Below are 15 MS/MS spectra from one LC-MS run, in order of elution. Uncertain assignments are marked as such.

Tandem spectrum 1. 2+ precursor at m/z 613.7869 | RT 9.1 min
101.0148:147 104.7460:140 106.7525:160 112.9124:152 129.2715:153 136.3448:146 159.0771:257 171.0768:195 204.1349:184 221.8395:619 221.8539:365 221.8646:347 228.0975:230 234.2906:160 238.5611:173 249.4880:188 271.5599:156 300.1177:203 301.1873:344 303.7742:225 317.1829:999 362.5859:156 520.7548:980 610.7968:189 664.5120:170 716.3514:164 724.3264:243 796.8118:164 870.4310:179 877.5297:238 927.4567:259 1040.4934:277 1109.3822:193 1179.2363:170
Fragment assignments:
| m/z | ion |
|---|---|
| 204.1349 | y2 |
| 317.1829 | y3 |
| 716.3514 | y8 |
| 870.4310 | y10 |
| 927.4567 | y11 |
| 1040.4934 | y12 |
| 520.7548 | y12++ |
| 300.1177 | b3 |
| 159.0771 | a2 |
| 228.0975 | internal P(+15.99)GG |
Candidate: GEP(+15.99)GGPGADGVP(+15.99)GK, probability 0.40

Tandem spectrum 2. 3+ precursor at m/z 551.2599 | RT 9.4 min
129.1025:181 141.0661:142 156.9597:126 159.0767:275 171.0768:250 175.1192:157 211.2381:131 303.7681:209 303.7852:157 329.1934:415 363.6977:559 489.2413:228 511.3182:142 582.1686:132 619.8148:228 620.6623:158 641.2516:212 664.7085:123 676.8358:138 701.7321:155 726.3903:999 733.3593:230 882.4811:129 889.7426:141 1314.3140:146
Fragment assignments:
| m/z | ion |
|---|---|
| 175.1192 | y1 |
| 329.1934 | y3 |
| 726.3903 | y7 |
| 363.6977 | y7++ |
| 882.4811 | y9 |
| 619.8148 | y13++ |
| 676.8358 | y15++ |
| 733.3593 | y16++ |
| 489.2413 | y16+++ |
| 159.0767 | a2 |
| 171.0768 | internal P(+15.99)G |
Candidate: GEP(+15.99)GGP(+15.99)GADGVPGKDGPR, probability 0.40

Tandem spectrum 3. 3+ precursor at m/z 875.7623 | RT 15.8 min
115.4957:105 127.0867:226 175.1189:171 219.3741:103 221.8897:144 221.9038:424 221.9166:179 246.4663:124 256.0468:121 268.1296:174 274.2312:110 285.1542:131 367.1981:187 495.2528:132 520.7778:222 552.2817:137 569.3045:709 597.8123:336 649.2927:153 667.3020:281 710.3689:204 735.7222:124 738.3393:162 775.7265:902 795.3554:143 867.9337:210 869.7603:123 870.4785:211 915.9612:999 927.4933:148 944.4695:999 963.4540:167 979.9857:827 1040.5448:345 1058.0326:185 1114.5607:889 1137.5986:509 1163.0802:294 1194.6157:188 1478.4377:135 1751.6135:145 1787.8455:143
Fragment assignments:
| m/z | ion |
|---|---|
| 175.1189 | y1 |
| 870.4785 | y8 |
| 927.4933 | y9 |
| 1040.5448 | y10 |
| 520.7778 | y10++ |
| 1137.5986 | y11 |
| 569.3045 | y11++ |
| 1194.6157 | y12 |
| 597.8123 | y12++ |
| 710.3689 | y15++ |
| 915.9612 | y20++ |
| 944.4695 | y21++ |
| 979.9857 | y22++ |
| 1058.0326 | y24++ |
| 1114.5607 | y25++ |
| 1163.0802 | y26++ |
| 667.3020 | b8 |
| 738.3393 | b9 |
| 795.3554 | b10 |
| 649.2927 | b8-H2O |
| 869.7603 | p-H2O+++ |
| 268.1296 | internal GPP(+15.99) |
| 285.1542 | internal QGV |
| 367.1981 | internal PP(+15.99)GV |
| 495.2528 | internal PP(+15.99)GVAG |
Candidate: GEGGPP(+15.99)GVAGPP(+15.99)GGSGPAGPP(+15.99)GPQGVKGER, probability 0.35

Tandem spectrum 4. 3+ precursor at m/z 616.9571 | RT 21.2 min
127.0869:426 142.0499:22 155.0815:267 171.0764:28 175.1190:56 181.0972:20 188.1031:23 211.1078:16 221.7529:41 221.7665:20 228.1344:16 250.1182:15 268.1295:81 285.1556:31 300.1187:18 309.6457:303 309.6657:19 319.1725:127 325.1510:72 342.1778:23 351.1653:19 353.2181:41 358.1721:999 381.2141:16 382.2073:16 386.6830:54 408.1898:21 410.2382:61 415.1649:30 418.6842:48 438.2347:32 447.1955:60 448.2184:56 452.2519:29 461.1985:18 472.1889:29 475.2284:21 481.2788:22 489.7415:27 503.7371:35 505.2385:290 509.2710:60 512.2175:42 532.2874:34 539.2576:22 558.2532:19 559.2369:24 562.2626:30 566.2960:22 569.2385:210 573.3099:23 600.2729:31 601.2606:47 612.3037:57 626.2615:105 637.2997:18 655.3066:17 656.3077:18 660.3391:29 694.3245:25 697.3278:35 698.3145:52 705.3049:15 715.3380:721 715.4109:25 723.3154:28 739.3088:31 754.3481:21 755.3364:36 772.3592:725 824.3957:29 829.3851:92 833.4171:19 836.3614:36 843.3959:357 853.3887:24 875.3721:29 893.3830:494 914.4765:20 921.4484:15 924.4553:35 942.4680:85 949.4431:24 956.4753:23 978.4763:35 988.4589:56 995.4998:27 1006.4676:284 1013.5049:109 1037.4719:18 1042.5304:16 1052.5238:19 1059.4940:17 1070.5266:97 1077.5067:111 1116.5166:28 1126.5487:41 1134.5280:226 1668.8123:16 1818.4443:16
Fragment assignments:
| m/z | ion |
|---|---|
| 175.1190 | y1 |
| 319.1725 | y3 |
| 448.2184 | y4 |
| 505.2385 | y5 |
| 309.6457 | y6++ |
| 715.3380 | y7 |
| 358.1721 | y7++ |
| 772.3592 | y8 |
| 386.6830 | y8++ |
| 843.3959 | y9 |
| 956.4753 | y10 |
| 1013.5049 | y11 |
| 1126.5487 | y12 |
| 612.3037 | y13++ |
| 155.0815 | b2 |
| 268.1295 | b3 |
| 325.1510 | b4 |
| 569.2385 | b6 |
| 626.2615 | b7 |
| 723.3154 | b8 |
| 836.3614 | b9 |
| 893.3830 | b10 |
| 1006.4676 | b11 |
| 1077.5067 | b12 |
| 1134.5280 | b13 |
| 600.2729 | y6-H2O |
| 601.2606 | y6-NH3 |
| 697.3278 | y7-H2O |
| 698.3145 | y7-NH3 |
| 754.3481 | y8-H2O |
| 755.3364 | y8-NH3 |
| 995.4998 | y11-H2O |
| 250.1182 | b3-H2O |
| 562.2626 | b7-CH4SO |
| 705.3049 | b8-H2O |
| 829.3851 | b10-CH4SO |
| 875.3721 | b10-H2O |
| 942.4680 | b11-CH4SO |
| 988.4589 | b11-H2O |
| 1059.4940 | b12-H2O |
| 1070.5266 | b13-CH4SO |
| 1116.5166 | b13-H2O |
| 127.0869 | a2 |
| 978.4763 | a11 |
| 171.0764 | internal P(+15.99)G |
| 211.1078 | internal PP(+15.99) |
| 300.1187 | internal P(+15.99)GE |
| 381.2141 | internal PP(+15.99)GL |
| 415.1649 | internal P(+15.99)GPM(+15.99) |
| 452.2519 | internal PP(+15.99)GLA |
| 472.1889 | internal P(+15.99)GPM(+15.99)G |
| 509.2710 | internal PP(+15.99)GLAG |
| 512.2175 | internal PP(+15.99)GPM(+15.99) |
Candidate: GPP(+15.99)GPM(+15.99)GPP(+15.99)GLAGPP(+15.99)GESGR, probability 0.55; alternatively GPP(+15.99)GP(+15.99)MGPP(+15.99)GLAGPP(+15.99)GESGR, probability 0.15
Positional isomers that this scan does not fully resolve.

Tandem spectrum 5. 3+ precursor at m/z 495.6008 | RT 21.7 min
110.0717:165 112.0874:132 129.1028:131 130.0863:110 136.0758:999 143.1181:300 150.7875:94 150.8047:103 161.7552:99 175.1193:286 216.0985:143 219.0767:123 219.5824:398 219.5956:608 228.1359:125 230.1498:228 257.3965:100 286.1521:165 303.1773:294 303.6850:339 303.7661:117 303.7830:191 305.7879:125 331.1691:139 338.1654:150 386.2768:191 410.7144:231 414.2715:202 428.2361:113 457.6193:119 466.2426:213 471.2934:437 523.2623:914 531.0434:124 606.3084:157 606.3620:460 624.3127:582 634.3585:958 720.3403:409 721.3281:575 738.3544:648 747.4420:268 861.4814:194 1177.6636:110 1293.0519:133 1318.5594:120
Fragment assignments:
| m/z | ion |
|---|---|
| 175.1193 | y1 |
| 303.1773 | y2 |
| 466.2426 | y3 |
| 523.2623 | y4 |
| 624.3127 | y5 |
| 738.3544 | y6 |
| 230.1498 | b2 |
| 414.2715 | b4 |
| 471.2934 | b5 |
| 634.3585 | b6 |
| 747.4420 | b7 |
| 861.4814 | b8 |
| 286.1521 | y2-NH3 |
| 606.3084 | y5-H2O |
| 720.3403 | y6-H2O |
| 721.3281 | y6-NH3 |
| 386.2768 | a4 |
| 606.3620 | a6 |
| 216.0985 | internal NT |
| 228.1359 | internal LN |
| 112.0874 | imm(R-NH3) |
| 136.0758 | imm(Y) |
Candidate: SK(+14.02)AIGYLNTGYQR, probability 0.85
Mass error: +1.5 ppm
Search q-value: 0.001
Protein match: Alpha-2-macroglobulin (A2M, P01023)

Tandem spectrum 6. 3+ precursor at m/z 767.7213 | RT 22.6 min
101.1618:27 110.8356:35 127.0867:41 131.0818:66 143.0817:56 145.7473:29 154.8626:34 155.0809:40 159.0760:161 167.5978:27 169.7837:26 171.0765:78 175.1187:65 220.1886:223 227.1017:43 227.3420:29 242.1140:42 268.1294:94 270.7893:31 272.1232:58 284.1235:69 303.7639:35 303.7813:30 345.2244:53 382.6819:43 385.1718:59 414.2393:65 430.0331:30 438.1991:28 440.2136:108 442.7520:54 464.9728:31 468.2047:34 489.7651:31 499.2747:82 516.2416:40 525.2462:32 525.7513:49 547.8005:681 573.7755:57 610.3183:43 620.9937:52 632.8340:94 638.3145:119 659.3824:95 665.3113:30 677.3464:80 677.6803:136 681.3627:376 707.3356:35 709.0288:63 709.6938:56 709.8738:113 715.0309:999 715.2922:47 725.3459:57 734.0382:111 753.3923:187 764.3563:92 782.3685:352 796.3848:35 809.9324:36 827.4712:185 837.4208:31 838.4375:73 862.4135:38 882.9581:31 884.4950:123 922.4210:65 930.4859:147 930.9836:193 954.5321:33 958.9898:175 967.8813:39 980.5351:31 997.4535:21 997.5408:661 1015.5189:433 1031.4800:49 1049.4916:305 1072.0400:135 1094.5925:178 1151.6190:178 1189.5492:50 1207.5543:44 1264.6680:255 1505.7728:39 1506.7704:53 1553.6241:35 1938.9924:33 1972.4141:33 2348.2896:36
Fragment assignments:
| m/z | ion |
|---|---|
| 175.1187 | y1 |
| 345.2244 | y3 |
| 659.3824 | y6 |
| 827.4712 | y8 |
| 414.2393 | y8++ |
| 884.4950 | y9 |
| 442.7520 | y9++ |
| 997.5408 | y10 |
| 499.2747 | y10++ |
| 1094.5925 | y11 |
| 547.8005 | y11++ |
| 1151.6190 | y12 |
| 1264.6680 | y13 |
| 632.8340 | y13++ |
| 681.3627 | y14++ |
| 709.8738 | y15++ |
| 1505.7728 | y16 |
| 753.3923 | y16++ |
| 809.9324 | y17++ |
| 838.4375 | y18++ |
| 930.4859 | y20++ |
| 958.9898 | y21++ |
| 1015.5189 | y22++ |
| 677.3464 | y22+++ |
| 1072.0400 | y23++ |
| 715.0309 | y23+++ |
| 734.0382 | y24+++ |
| 159.0760 | b2 |
| 272.1232 | b3 |
| 385.1718 | b4 |
| 796.3848 | b9 |
| 1207.5543 | b14 |
| 922.4210 | b11-H2O |
| 1189.5492 | b14-H2O |
| 131.0818 | a2 |
| 127.0867 | internal GP-CO |
| 143.0817 | internal GP(+15.99)-CO |
| 155.0809 | internal GP |
| 171.0765 | internal GP(+15.99) |
| 227.1017 | internal P(+15.99)P(+15.99) |
| 242.1140 | internal GPS |
| 268.1294 | internal P(+15.99)GP |
| 284.1235 | internal GP(+15.99)P(+15.99) |
| 438.1991 | internal P(+15.99)GPP(+15.99)G |
| 677.6803 | y22+++ iso1 |
| 930.9836 | y20++ iso1 |
| 1506.7704 | y16 iso1 |
Candidate: TGP(+15.99)P(+15.99)GPSGISGPP(+15.99)GPP(+15.99)GPAGKEGLR, probability 0.90
Mass error: +1.0 ppm
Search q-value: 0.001
Protein match: Collagen alpha-2(I) chain (COL1A2, P08123)

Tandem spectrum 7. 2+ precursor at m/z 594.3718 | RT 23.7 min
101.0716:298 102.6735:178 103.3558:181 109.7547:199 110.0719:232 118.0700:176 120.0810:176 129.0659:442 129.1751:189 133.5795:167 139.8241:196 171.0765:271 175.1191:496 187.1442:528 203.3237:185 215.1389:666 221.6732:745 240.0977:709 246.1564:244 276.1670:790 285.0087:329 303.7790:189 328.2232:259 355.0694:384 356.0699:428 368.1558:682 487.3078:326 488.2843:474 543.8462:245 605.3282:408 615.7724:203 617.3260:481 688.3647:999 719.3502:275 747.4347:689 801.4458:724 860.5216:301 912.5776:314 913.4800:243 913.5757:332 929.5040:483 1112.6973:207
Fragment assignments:
| m/z | ion |
|---|---|
| 175.1191 | y1 |
| 276.1670 | y2 |
| 605.3282 | y5 |
| 747.4347 | y6 |
| 860.5216 | y7 |
| 487.3078 | y8++ |
| 543.8462 | y9++ |
| 215.1389 | b2 |
| 328.2232 | b3 |
| 912.5776 | b8 |
| 187.1442 | a2 |
| 913.5757 | b8 iso1 |
Candidate: TLLIK(+14.02)TVETR, probability 0.90
Mass error: +0.4 ppm
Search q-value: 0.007
Protein match: Vimentin (VIM, P08670)

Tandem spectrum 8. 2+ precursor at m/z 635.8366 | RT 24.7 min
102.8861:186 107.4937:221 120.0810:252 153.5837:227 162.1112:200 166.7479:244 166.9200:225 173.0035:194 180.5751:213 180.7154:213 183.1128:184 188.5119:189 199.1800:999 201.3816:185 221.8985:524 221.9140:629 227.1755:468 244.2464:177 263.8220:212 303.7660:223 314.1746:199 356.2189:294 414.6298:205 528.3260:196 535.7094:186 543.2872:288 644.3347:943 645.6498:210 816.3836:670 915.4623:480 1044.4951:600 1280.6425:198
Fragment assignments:
| m/z | ion |
|---|---|
| 543.2872 | y4 |
| 644.3347 | y5 |
| 816.3836 | y7 |
| 915.4623 | y8 |
| 1044.4951 | y9 |
| 227.1755 | b2 |
| 356.2189 | b3 |
| 199.1800 | a2 |
Candidate: IIEVGDTPK(+27.99)DR, probability 0.90
Mass error: +1.7 ppm
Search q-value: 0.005

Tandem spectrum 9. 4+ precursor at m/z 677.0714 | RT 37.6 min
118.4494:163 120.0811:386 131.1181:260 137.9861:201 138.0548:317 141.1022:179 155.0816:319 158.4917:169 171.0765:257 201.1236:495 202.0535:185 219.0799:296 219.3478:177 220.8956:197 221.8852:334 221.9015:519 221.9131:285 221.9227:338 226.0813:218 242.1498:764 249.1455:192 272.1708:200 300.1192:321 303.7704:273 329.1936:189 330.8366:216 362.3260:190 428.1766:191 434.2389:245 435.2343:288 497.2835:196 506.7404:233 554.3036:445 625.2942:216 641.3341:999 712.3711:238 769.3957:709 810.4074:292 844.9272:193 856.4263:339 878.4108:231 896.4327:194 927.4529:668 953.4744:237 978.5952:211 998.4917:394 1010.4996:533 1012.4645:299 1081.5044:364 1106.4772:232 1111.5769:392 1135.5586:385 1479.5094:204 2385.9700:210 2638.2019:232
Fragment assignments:
| m/z | ion |
|---|---|
| 272.1708 | y2 |
| 329.1936 | y3 |
| 497.2835 | y5 |
| 249.1455 | y5++ |
| 554.3036 | y6 |
| 641.3341 | y7 |
| 712.3711 | y8 |
| 769.3957 | y9 |
| 856.4263 | y10 |
| 953.4744 | y11 |
| 1010.4996 | y12 |
| 625.2942 | y14-H2O++ |
| 300.1192 | internal P(+15.99)GE |
| 428.1766 | internal P(+15.99)GEQ |
| 120.0811 | imm(F) |
Candidate: GFSGLQGPP(+15.99)GPP(+15.99)GSP(+15.99)GEQGPSGASGPAGPR, probability 0.30

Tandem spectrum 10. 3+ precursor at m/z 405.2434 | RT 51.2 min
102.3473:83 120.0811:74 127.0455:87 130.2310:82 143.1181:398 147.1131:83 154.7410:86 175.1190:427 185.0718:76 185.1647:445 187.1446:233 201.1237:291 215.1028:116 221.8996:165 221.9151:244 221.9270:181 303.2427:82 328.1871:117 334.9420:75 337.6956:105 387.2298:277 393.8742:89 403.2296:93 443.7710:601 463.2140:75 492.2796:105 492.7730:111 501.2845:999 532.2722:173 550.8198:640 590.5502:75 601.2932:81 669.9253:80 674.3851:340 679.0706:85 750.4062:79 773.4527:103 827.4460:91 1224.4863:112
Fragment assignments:
| m/z | ion |
|---|---|
| 175.1190 | y1 |
| 403.2296 | y3 |
| 532.2722 | y4 |
| 674.3851 | y5 |
| 337.6956 | y5++ |
| 773.4527 | y6 |
| 387.2298 | y6++ |
| 443.7710 | y7++ |
| 501.2845 | y8++ |
| 550.8198 | y9++ |
| 328.1871 | b3 |
| 492.2796 | y8-H2O++ |
| 492.7730 | y8-NH3++ |
| 185.1647 | a2 |
| 215.1028 | internal VD |
Candidate: IVDLVK(+14.02)ELDR, probability 0.90
Mass error: +0.5 ppm
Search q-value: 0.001
Protein match: Alpha-1-antitrypsin (SERPINA1, P01009)

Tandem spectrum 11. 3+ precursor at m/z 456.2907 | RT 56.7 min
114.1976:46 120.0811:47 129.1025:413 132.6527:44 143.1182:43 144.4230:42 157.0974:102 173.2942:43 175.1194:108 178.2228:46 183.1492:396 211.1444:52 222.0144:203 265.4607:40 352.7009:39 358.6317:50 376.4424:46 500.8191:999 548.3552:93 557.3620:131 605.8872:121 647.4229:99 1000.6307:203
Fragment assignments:
| m/z | ion |
|---|---|
| 175.1194 | y1 |
| 548.3552 | y4 |
| 647.4229 | y5 |
| 1000.6307 | y8 |
| 500.8191 | y8++ |
| 557.3620 | y9++ |
| 605.8872 | y10++ |
| 157.0974 | b2 |
| 129.1025 | a2 |
| 183.1492 | internal PI-CO |
| 211.1444 | internal PI |
| 120.0811 | imm(F) |
Candidate: GVPIPNK(+14.02)VIFIR, probability 0.85
Mass error: +0.5 ppm
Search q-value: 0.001
Protein match: Alpha-2-macroglobulin (A2M, P01023)

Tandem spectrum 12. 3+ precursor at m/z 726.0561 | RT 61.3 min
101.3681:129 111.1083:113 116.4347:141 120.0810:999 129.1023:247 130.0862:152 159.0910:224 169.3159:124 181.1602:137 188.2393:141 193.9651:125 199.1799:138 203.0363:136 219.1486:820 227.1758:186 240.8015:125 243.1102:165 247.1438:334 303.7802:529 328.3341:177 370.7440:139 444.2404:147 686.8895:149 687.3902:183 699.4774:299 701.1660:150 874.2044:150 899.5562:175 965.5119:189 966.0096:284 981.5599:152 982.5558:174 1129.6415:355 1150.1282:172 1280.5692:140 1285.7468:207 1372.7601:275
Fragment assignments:
| m/z | ion |
|---|---|
| 699.4774 | y6 |
| 899.5562 | y8 |
| 1129.6415 | y10 |
| 1285.7468 | y12 |
| 1372.7601 | y13 |
| 686.8895 | y13++ |
| 965.5119 | y19++ |
| 247.1438 | b2 |
| 129.1023 | y1-H2O |
| 130.0862 | y1-NH3 |
| 219.1486 | a2 |
| 243.1102 | internal NGA |
| 120.0810 | imm(F) |
| 687.3902 | y13++ iso1 |
| 966.0096 | y19++ iso1 |
Candidate: VFSNGADLSGVTEEAPLK(+14.02)LSK, probability 0.35

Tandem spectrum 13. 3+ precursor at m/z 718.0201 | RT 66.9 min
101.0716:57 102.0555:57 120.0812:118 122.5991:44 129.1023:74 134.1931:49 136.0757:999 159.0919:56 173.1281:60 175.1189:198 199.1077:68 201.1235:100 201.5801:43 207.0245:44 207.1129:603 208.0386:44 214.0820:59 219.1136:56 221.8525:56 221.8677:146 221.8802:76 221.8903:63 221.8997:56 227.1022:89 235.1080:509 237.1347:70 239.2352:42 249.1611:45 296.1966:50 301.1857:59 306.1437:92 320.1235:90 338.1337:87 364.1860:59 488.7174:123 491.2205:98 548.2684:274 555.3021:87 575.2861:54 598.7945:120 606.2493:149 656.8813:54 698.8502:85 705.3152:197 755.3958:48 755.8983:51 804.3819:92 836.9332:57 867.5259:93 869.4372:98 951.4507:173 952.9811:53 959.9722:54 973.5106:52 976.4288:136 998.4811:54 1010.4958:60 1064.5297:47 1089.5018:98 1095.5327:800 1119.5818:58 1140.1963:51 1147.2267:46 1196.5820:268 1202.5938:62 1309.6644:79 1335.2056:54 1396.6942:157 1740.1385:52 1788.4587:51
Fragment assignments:
| m/z | ion |
|---|---|
| 175.1189 | y1 |
| 555.3021 | y4 |
| 869.4372 | y6 |
| 998.4811 | y7 |
| 1095.5327 | y8 |
| 548.2684 | y8++ |
| 1196.5820 | y9 |
| 598.7945 | y9++ |
| 1309.6644 | y10 |
| 1396.6942 | y11 |
| 698.8502 | y11++ |
| 755.3958 | y12++ |
| 836.9332 | y13++ |
| 235.1080 | b2 |
| 306.1437 | b3 |
| 207.1129 | a2 |
| 173.1281 | internal LS-CO |
| 199.1077 | internal TP |
| 201.1235 | internal LS |
| 227.1022 | internal PE |
| 320.1235 | internal SSY-H2O |
| 338.1337 | internal SSY |
| 364.1860 | internal SYL |
| 101.0716 | imm(Q) |
| 102.0555 | imm(E) |
| 136.0757 | imm(Y) |
| 159.0919 | imm(W) |
| 755.8983 | y12++ iso1 |
Candidate: YAASSYLSLTPEQWK(+27.99)SHR, probability 0.80; alternatively YAASSYLSLTPEQWKS(+27.99)HR, probability 0.05
Positional isomers that this scan does not fully resolve.

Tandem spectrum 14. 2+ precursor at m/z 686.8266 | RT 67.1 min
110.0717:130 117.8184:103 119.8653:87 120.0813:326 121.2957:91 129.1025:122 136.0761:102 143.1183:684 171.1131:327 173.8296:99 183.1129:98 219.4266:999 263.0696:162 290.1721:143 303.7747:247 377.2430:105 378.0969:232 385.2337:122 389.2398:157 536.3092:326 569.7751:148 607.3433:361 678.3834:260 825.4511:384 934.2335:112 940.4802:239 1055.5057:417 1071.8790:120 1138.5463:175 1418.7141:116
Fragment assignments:
| m/z | ion |
|---|---|
| 290.1721 | y2 |
| 389.2398 | y3 |
| 536.3092 | y4 |
| 607.3433 | y5 |
| 678.3834 | y6 |
| 825.4511 | y7 |
| 940.4802 | y8 |
| 1055.5057 | y9 |
| 171.1131 | b2 |
| 129.1025 | y1-H2O |
| 1138.5463 | y10-CH4SO |
| 143.1183 | a2 |
| 263.0696 | internal M(+15.99)D |
| 378.0969 | internal M(+15.99)DD |
| 120.0813 | imm(F) |
Candidate: AVM(+15.99)DDFAAFVE(+14.02)K, probability 0.55; alternatively AVM(+15.99)DDFAAFVEK(+14.02), probability 0.35
Positional isomers that this scan does not fully resolve.
Protein match: Albumin (ALB, P02768)

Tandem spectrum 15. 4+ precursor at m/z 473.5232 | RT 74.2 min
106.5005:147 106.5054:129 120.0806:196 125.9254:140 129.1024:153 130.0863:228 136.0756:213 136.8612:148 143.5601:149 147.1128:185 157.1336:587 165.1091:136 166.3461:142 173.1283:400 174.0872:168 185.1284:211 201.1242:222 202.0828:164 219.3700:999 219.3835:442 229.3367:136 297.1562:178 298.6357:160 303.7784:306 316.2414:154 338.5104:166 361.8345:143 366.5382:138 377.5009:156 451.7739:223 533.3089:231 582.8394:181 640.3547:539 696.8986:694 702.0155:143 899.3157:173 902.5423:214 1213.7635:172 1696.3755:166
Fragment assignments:
| m/z | ion |
|---|---|
| 147.1128 | y1 |
| 902.5423 | y7 |
| 451.7739 | y7++ |
| 533.3089 | y8++ |
| 582.8394 | y9++ |
| 640.3547 | y10++ |
| 696.8986 | y11++ |
| 185.1284 | b2 |
| 129.1024 | y1-H2O |
| 130.0863 | y1-NH3 |
| 157.1336 | a2 |
| 136.0756 | imm(Y) |
Candidate: ALNSIIDVYHK(+14.02)YSLIK, probability 0.35

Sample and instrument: The sample was taken from Homo sapiens. Recorded for this sample: material: lung tissue, laser capture microdissected; clinical group: idiopathic pulmonary fibrosis. Protein digestion was performed with trypsin. Mass spectrometer: Q Exactive HF. Fragmentation method: HCD.